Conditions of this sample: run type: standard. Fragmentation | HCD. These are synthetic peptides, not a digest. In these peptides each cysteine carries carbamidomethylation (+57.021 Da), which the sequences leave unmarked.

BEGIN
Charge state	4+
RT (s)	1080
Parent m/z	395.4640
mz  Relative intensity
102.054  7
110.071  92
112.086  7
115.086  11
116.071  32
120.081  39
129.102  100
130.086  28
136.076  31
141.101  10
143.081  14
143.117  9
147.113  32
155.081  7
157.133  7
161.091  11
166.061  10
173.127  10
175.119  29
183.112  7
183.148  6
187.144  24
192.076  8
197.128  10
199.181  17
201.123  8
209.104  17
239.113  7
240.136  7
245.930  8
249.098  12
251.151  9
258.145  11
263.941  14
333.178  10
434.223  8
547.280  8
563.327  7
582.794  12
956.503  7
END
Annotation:
147.113: y1 +K
333.178: y3 +GE
434.223: y4 +T
956.503: y8
547.280: y9++ +H
582.794: y10++ +A
129.102: y1-H2O
130.086: y1-NH3
258.145: y2-H2O
209.104: y4-NH3++
161.091: a2
102.054: E immonium
110.071: H immonium
112.086: R-NH3 immonium
ID: STLIAHQRTHTGEK - 90%
Molecular formula: C66H111N23O22
Calculated monoisotopic mass: 1577.8274 Da
Error: -0.3 ppm
Explained intensity: 50%
Residues the ladder does not order: S1-I4, Q7-H10, G12-E13